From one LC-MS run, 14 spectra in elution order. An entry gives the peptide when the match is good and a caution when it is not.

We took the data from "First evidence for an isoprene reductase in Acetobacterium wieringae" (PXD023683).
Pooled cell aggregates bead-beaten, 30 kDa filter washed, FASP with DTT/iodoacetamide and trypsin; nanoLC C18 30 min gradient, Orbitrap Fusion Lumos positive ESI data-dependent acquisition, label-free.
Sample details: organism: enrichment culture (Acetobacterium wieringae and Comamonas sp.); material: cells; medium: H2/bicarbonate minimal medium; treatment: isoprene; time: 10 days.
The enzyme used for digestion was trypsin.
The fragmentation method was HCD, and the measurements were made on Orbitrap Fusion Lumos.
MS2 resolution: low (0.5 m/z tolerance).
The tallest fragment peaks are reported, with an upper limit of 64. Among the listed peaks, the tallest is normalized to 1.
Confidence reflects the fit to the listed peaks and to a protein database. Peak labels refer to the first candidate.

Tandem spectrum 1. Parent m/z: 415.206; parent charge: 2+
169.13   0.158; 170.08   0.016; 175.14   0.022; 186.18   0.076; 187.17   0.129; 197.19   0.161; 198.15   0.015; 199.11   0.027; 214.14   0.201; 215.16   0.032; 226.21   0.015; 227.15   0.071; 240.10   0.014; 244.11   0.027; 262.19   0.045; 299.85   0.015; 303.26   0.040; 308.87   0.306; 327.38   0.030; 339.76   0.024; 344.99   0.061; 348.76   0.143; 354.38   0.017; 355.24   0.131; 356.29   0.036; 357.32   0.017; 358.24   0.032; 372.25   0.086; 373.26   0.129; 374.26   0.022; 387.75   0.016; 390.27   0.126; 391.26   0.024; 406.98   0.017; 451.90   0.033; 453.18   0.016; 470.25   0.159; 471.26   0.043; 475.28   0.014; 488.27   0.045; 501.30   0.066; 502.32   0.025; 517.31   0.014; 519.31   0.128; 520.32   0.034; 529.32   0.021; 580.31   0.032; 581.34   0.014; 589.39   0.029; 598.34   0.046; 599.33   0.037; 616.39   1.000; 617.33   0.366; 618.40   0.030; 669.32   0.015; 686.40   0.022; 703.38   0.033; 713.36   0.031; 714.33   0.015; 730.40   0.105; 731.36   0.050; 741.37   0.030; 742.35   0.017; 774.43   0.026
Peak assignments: 186.18 a2, 197.19 b2-NH3, 214.14 b2, 244.11 y2-H2O, 262.19 y2, 308.87 y5 2+, 372.25 y3-H2O, 373.26 y3-NH3, 374.26 y3-NH3 M+1, 390.27 y3, 391.26 y3 M+1, 501.30 y4-H2O, 519.31 y4, 520.32 y4 M+1, 598.34 y5-H2O, 616.39 y5, 617.33 y5 M+1, 713.36 y6-NH3, 714.33 y6-NH3 M+1, 730.40 y6, 731.36 y6 M+1
Peptide: VNPEQDK (good, 95%)
Monoisotopic mass: 828.3977 Da | Residues the ladder does not order: D6-K7

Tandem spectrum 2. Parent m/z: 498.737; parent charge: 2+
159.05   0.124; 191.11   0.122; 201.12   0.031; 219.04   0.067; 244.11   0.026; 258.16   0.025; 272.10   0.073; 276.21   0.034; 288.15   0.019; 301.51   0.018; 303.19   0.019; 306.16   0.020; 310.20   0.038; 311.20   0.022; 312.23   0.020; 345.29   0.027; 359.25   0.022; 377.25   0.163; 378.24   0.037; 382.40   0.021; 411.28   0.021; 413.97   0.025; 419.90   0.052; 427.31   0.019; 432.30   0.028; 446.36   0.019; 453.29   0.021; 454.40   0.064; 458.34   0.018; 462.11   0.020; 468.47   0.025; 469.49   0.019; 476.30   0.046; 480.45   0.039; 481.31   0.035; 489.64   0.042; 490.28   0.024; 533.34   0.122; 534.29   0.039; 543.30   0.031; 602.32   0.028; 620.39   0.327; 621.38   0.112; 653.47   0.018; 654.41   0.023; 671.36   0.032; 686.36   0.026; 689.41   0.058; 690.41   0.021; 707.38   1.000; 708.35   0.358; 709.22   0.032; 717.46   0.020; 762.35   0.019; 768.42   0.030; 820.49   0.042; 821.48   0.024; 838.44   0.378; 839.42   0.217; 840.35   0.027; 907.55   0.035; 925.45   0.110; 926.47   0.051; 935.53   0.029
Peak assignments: 159.05 b2, 272.10 b3-H2O, 276.21 y2, 377.25 y3 or b4, 476.30 y4, 533.34 y5, 534.29 y5 M+1, 620.39 y6, 621.38 y6 M+1, 689.41 y7-H2O, 707.38 y7, 708.35 y7 M+1, 820.49 y8-H2O, 838.44 y8, 839.42 y8 M+1, 907.55 y9-H2O, 925.45 y9, 926.47 y9 M+1
Peptide: ASMSSGVTEK (firm, 99%)
Monoisotopic mass: 995.4594 Da | Residues the ladder does not order: V7-T8, E9-K10

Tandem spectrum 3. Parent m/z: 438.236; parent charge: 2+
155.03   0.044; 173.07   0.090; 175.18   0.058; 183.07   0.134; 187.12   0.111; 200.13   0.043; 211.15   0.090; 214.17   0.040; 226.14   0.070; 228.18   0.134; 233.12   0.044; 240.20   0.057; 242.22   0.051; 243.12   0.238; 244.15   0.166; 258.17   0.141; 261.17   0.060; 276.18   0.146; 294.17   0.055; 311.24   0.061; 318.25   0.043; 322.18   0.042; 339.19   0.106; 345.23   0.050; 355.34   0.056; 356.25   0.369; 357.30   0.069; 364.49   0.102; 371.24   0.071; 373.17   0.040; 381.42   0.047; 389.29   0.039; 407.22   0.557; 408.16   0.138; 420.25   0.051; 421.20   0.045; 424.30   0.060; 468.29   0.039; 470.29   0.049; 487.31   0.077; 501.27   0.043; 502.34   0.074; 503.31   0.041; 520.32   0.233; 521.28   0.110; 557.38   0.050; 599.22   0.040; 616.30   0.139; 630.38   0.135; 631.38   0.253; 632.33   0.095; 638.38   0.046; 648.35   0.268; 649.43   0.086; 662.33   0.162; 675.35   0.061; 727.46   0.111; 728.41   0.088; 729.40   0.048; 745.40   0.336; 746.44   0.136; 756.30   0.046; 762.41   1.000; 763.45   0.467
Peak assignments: 200.13 a2, 211.15 b2-NH3, 228.18 b2, 258.17 y2-H2O, 276.18 y2, 339.19 b3-NH3, 356.25 b3, 357.30 b3 M+1, 389.29 y3-H2O, 407.22 y3, 408.16 y3 M+1, 502.34 y4-H2O, 520.32 y4, 521.28 y4 M+1, 630.38 y5-H2O, 631.38 y5-NH3, 632.33 y5-NH3 M+1, 648.35 y5, 649.43 y5 M+1, 729.40 b6, 745.40 y6-NH3, 746.44 y6-NH3 M+1, 762.41 y6, 763.45 y6 M+1
Peptide: INQIMEK (firm, 98%)
Monoisotopic mass: 874.4582 Da | Residues the ladder does not order: none

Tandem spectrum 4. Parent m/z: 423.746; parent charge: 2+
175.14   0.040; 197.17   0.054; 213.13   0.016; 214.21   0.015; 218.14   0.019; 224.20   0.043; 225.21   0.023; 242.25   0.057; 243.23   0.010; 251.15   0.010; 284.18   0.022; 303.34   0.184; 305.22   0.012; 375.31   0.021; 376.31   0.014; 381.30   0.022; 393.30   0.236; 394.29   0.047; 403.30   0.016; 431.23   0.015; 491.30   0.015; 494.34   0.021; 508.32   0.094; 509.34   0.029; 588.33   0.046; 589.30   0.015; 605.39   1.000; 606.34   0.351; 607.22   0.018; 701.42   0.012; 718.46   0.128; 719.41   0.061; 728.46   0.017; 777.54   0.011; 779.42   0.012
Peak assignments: 175.14 y1, 224.20 b2-H2O, 242.25 b2, 303.34 y5 2+, 375.31 y3-H2O, 393.30 y3, 394.29 y3 M+1, 508.32 y4, 509.34 y4 M+1, 588.33 y5-NH3, 589.30 y5-NH3 M+1, 605.39 y5, 606.34 y5 M+1, 718.46 y6, 719.41 y6 M+1
Peptide: KLPDAFR (good, 95%)
Monoisotopic mass: 845.4759 Da | Residues the ladder does not order: A5-F6

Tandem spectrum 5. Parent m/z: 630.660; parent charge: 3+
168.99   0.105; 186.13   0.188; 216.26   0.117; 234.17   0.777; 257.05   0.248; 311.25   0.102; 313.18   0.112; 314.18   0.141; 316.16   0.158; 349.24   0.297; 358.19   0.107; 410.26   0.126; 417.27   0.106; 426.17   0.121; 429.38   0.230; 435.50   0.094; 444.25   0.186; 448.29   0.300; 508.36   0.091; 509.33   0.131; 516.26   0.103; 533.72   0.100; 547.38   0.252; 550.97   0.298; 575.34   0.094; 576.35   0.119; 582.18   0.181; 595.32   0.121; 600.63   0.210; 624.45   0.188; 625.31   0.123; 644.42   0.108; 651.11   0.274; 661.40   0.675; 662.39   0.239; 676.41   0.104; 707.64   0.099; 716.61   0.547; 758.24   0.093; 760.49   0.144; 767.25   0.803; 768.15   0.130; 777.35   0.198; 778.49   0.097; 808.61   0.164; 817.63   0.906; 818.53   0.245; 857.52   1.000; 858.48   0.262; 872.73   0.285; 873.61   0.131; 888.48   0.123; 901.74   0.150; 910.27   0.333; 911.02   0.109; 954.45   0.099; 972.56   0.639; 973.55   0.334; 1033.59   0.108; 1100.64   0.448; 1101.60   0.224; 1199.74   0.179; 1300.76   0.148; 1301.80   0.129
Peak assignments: nothing assigned
Peptide: unidentified

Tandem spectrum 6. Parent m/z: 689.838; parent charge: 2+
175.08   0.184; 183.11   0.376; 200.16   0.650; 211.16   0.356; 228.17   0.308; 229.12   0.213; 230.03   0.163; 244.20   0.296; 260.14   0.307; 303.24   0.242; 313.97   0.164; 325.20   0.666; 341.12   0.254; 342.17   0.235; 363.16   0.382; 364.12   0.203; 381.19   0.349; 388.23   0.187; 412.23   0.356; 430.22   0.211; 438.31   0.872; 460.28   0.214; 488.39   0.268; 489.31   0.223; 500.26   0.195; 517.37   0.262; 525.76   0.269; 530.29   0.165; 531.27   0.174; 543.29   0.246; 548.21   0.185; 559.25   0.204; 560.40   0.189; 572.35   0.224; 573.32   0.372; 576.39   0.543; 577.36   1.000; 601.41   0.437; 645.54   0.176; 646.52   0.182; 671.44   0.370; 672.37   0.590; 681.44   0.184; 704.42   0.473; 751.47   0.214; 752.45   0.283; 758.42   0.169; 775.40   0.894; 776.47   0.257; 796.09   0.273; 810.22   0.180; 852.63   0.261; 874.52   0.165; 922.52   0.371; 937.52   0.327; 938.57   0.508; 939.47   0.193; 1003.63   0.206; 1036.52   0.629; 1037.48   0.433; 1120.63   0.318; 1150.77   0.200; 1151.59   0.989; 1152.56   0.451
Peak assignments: 175.08 y1, 200.16 a2, 211.16 b2-NH3, 228.17 b2, 325.20 b3-H2O, 388.23 y3, 489.31 y4, 559.25 y5-NH3, 576.39 y5, 704.42 y6, 758.42 y7-NH3, 775.40 y7, 776.47 y7 M+1, 922.52 y8, 1036.52 y9, 1037.48 y9 M+1, 1151.59 y10, 1152.56 y10 M+1
Peptide: NLDNFAQSTNVR (firm, 99%)
Monoisotopic mass: 1377.6637 Da | Residues the ladder does not order: N1-L2, N10-V11

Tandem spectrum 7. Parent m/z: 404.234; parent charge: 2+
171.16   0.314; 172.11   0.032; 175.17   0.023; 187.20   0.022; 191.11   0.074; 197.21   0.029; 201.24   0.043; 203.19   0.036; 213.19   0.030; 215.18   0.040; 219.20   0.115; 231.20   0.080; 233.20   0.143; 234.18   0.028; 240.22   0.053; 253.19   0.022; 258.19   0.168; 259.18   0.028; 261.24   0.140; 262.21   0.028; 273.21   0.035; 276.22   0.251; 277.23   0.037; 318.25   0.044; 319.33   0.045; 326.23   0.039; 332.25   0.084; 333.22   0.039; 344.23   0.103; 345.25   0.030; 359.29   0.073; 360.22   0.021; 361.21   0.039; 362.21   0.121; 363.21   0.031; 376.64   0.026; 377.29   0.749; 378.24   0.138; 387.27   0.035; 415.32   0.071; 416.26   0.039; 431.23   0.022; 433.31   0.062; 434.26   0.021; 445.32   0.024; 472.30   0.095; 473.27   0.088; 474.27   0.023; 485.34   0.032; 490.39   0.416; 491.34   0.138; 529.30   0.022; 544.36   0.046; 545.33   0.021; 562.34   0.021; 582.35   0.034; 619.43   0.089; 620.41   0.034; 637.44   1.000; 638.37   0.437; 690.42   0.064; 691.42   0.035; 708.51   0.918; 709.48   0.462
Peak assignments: 171.16 b2, 258.19 y2-H2O, 276.22 y2, 318.25 b3, 359.29 y3-H2O, 377.29 y3, 378.24 y3 M+1, 472.30 y4-H2O, 490.39 y4, 491.34 y4 M+1, 619.43 y5-H2O, 637.44 y5, 638.37 y5 M+1, 690.42 y6-H2O, 708.51 y6, 709.48 y6 M+1
Peptide: VAFLTEK (good, 85%)
Monoisotopic mass: 806.4538 Da | Residues the ladder does not order: E6-K7

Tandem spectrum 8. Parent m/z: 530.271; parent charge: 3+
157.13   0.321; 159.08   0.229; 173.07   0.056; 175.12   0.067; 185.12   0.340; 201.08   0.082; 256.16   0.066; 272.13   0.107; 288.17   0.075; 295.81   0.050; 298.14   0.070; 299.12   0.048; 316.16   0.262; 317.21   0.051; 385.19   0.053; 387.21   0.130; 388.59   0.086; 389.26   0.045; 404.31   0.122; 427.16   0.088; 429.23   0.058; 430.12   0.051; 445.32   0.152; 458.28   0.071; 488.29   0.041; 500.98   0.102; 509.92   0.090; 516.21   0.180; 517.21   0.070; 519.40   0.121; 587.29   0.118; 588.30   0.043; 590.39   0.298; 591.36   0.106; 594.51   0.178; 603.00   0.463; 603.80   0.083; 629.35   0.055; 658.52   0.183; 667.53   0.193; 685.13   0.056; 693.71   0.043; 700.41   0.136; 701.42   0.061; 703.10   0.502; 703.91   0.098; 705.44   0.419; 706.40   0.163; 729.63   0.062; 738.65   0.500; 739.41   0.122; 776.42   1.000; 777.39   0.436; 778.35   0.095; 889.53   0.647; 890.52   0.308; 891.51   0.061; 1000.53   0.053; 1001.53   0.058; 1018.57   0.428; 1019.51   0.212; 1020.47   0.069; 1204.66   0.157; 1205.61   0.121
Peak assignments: nothing assigned
Peptide: no confident match

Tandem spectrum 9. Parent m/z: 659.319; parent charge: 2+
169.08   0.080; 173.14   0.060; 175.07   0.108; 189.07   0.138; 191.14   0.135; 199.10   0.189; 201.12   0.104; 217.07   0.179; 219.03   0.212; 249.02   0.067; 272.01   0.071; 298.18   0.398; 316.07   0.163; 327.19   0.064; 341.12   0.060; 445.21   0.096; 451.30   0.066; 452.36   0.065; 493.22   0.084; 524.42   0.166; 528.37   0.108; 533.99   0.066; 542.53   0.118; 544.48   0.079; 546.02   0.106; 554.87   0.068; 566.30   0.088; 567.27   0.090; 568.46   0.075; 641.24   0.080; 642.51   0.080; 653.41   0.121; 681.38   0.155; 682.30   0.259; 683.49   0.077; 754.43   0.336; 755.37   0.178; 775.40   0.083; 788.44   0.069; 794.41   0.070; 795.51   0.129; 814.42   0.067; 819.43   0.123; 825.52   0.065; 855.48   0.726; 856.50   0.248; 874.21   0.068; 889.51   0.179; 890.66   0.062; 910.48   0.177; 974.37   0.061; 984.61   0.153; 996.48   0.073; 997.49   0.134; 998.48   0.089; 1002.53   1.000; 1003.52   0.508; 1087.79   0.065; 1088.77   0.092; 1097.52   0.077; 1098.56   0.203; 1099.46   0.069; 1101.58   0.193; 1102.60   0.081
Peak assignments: 175.07 y1, 189.07 a2, 199.10 b2-H2O, 217.07 b2, 298.18 b3-H2O, 316.07 b3, 327.19 y5 2+, 445.21 b4-H2O, 524.42 y4, 653.41 y5, 754.43 y6, 755.37 y6 M+1, 794.41 b7, 855.48 y7, 856.50 y7 M+1, 1002.53 y8, 1003.52 y8 M+1, 1101.58 y9, 1102.60 y9 M+1
Peptide: DTVFTTEYSVR (firm, 98%)
Monoisotopic mass: 1316.6248 Da | Residues the ladder does not order: D1-T2, Y8-V10

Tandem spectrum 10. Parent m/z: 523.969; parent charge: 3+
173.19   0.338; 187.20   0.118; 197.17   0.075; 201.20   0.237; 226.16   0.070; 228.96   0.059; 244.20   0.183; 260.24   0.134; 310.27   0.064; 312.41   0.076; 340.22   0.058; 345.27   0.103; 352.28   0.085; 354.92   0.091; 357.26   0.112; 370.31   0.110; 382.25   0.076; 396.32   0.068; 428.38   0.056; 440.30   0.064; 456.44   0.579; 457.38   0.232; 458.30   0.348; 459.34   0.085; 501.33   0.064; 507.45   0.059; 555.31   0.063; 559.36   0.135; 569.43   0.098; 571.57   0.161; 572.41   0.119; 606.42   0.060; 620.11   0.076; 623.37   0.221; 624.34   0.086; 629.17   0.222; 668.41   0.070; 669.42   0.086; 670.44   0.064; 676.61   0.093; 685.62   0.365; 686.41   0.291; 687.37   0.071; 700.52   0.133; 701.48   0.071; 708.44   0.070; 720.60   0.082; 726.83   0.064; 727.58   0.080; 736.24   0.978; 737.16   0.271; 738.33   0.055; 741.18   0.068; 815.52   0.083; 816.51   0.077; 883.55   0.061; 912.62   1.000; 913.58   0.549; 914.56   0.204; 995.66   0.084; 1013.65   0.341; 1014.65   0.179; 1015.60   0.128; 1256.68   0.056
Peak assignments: 173.19 a2, 201.20 b2, 228.96 y4 2+, 260.24 y2, 456.44 y4, 457.38 y4 M+1, 501.33 b9 2+, 507.45 y9 2+, 569.43 y5, 571.57 y10 2+, 606.42 b11 2+, 620.11 y11-H2O 2+, 629.17 y11 2+, 676.61 y12-H2O 2+, 685.62 y12 2+, 700.52 y6, 701.48 y6 M+1, 736.24 y13 2+, 815.52 y7, 912.62 y8, 913.58 y8 M+1, 995.66 y9-H2O, 1013.65 y9, 1014.65 y9 M+1, 1256.68 y11
Peptide: VTLDKTPDMLPVLK (firm, 99%)
Monoisotopic mass: 1568.8848 Da | Residues the ladder does not order: L13-K14

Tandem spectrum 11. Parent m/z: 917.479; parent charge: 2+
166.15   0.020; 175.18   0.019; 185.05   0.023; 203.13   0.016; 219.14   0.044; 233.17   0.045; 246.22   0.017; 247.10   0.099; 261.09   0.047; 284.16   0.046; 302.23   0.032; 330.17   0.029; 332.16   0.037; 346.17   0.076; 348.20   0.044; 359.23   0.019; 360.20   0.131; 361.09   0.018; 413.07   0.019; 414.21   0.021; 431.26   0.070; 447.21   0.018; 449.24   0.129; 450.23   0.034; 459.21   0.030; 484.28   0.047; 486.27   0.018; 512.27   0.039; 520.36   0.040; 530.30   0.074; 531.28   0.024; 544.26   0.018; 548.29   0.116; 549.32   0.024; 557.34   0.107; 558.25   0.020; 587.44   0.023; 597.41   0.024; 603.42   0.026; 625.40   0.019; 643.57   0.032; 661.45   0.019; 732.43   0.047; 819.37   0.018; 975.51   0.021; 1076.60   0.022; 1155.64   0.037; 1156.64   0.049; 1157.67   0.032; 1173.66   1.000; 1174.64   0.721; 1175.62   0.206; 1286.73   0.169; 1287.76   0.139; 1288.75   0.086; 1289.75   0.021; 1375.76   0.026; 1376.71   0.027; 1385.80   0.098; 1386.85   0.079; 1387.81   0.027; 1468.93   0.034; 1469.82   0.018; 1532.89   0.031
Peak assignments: 185.05 b2-H2O, 203.13 b2, 246.22 y2, 284.16 b3-H2O, 302.23 b3, 359.23 y3, 431.26 b4-H2O, 449.24 b4, 450.23 b4 M+1, 520.36 a5, 530.30 b5-H2O, 548.29 b5, 549.32 b5 M+1, 587.44 y10 2+, 603.42 y5, 661.45 b6, 732.43 y6, 975.51 y8, 1076.60 y9, 1155.64 y10-H2O, 1156.64 y10-NH3, 1157.67 y10-NH3 M+1, 1173.66 y10, 1174.64 y10 M+1, 1286.73 y11, 1287.76 y11 M+1, 1385.80 y12, 1386.85 y12 M+1, 1532.89 y13
Peptide: TTVM(+15.99)VIPTNEELMIAR (firm, 99%)
Monoisotopic mass: 1832.9376 Da | Residues the ladder does not order: N9-E10, L12-M13, A15-R16

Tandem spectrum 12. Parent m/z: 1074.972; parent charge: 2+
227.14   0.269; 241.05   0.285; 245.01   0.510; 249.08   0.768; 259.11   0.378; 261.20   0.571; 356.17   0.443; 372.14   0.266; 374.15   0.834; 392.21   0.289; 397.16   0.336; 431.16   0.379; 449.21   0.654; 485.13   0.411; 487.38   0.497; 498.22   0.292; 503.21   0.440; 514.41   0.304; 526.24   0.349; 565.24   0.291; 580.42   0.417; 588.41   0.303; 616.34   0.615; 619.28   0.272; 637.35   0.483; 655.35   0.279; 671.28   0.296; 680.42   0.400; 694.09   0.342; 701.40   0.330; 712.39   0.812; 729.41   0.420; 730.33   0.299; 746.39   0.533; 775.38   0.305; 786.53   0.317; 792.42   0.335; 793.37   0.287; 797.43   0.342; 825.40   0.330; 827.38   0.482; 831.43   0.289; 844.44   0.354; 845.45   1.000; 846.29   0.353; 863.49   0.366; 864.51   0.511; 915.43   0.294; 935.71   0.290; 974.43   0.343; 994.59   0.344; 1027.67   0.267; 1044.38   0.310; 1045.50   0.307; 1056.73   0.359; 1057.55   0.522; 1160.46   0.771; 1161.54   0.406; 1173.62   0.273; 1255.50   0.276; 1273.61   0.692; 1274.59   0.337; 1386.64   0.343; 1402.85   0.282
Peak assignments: 249.08 b2, 261.20 y2, 372.14 y3-H2O, 431.16 b4-H2O, 449.21 b4, 746.39 b7, 827.38 b8-H2O, 845.45 b8, 846.29 b8 M+1, 974.43 b9, 1160.46 b11, 1161.54 b11 M+1, 1255.50 b12-H2O, 1273.61 b12, 1274.59 b12 M+1, 1386.64 b13
Peptide: M(+15.99)TAEPEAVEADLLEDEEIE (firm, 99%)
Monoisotopic mass: 2147.9304 Da | Residues the ladder does not order: M1-T2, A3-E4, P5-A7, A10-D11, E14-E17, I18-E19

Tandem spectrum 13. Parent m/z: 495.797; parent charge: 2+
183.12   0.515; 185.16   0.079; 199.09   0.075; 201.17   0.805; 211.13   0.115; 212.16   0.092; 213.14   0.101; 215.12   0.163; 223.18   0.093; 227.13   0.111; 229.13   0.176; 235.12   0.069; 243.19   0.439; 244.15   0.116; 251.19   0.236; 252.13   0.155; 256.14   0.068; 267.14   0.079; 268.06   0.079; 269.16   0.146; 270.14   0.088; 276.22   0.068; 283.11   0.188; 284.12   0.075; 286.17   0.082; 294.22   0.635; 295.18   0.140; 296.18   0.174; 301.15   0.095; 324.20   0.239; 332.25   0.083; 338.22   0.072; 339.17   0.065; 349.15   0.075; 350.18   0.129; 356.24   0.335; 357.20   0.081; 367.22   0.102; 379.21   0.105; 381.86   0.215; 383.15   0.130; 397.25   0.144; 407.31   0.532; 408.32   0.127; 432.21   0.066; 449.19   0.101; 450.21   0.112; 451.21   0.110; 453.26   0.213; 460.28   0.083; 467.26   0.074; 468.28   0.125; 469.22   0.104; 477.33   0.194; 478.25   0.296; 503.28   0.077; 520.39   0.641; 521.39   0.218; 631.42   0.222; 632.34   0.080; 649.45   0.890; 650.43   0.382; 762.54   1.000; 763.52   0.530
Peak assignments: 201.17 a2, 211.13 b2-H2O, 229.13 b2, 276.22 y2-H2O, 294.22 y2, 324.20 b3-H2O, 381.86 y6 2+, 407.31 y3, 408.32 y3 M+1, 453.26 b4-H2O, 503.28 y4-NH3, 520.39 y4, 521.39 y4 M+1, 631.42 y5-H2O, 649.45 y5, 650.43 y5 M+1, 762.54 y6, 763.52 y6 M+1
Peptide: EVLEILFK (good, 95%)
Monoisotopic mass: 989.5797 Da | Residues the ladder does not order: E1-V2, F7-K8

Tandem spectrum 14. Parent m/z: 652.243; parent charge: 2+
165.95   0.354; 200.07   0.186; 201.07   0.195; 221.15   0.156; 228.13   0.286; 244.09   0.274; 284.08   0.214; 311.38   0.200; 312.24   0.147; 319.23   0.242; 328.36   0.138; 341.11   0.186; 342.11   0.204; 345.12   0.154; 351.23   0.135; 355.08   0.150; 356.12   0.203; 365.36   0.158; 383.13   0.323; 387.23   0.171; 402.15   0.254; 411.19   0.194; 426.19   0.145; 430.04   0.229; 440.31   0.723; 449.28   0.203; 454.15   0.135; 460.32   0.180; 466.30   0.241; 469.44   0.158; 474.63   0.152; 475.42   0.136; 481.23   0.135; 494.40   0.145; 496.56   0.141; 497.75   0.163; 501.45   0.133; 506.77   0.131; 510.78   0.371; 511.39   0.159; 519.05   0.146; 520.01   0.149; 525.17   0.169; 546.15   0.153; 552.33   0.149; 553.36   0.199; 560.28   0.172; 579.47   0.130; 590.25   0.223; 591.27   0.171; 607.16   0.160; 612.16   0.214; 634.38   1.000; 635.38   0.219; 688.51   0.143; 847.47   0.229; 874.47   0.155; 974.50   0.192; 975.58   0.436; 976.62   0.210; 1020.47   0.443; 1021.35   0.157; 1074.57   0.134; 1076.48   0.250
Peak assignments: 165.95 y1, 284.08 b3, 355.08 b4, 1020.47 y9, 1021.35 y9 M+1
Peptide: GPEASDDYGMDF (speculative, 25%)